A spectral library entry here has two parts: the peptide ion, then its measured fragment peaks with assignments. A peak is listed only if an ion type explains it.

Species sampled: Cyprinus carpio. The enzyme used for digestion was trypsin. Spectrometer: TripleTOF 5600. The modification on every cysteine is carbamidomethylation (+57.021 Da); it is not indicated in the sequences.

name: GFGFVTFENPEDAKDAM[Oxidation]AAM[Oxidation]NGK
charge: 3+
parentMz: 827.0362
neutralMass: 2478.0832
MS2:
120.081[563] [imm. F]
129.103[117] [y1-H2O+]
177.103[524] [a2+]
204.138[121] [y2+]
205.097[362] [b2+]
262.116[415] [b3+]
318.182[156] [y3+]
342.132[201] [int(PED)]
381.193[360] [a4+]
409.184[199] [b4+]
480.262[358] [a5+]
508.255[234] [b5+]
536.250[124] [y5+]
607.291[156] [y6+]
656.292[156] [int(PEDAKD)]
876.392[397] [y9-CH4SO+]
935.896[321] [y17++]
986.425[999] [y18++]
1004.484[156] [y10-CH4SO+]
1026.948[117] [y19-H2O++]
1035.960[403] [y19++]
1139.506[78] [y11+]
1190.542[200] [y12-CH4SO+]
1480.629[522] [y14+]
$$$$
Conf.: confident

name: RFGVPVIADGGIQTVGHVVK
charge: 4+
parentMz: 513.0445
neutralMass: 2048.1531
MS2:
120.082[185] [imm. F]
130.085[88] [y1-NH3+]
246.178[69] [y2+]
294.155[88] [int(VGH)]
343.162[113] [int(DGGI)]
432.272[389] [a4+]
443.237[132] [b4-NH3+]
460.266[999] [b4+]
539.323[135] [y5+]
557.311[89] [b5+]
605.326[137] [y12++]
628.391[539] [a6+]
656.392[954] [b6+]
739.459[247] [y7+]
769.478[88] [b7+]
850.487[312] [y8-NH3+]
867.510[182] [y8+]
1037.608[63] [y10+]
1094.625[66] [y11+]
1209.659[44] [y12+]
$$$$
Conf.: confident

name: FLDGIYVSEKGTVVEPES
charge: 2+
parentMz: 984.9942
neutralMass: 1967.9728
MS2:
235.092[225] [y2+]
332.148[999] [y3+]
433.212[213] [b4+]
808.432[331] [b7+]
1006.487[319] [b9-H2O+]
1074.533[237] [y10+]
1260.643[153] [y12+]
1310.670[213] [b12+]
1391.708[106] [b13-H2O+]
1409.724[319] [b13+]
1423.672[319] [y13+]
1637.829[532] [b15+]
$$$$
Conf.: confident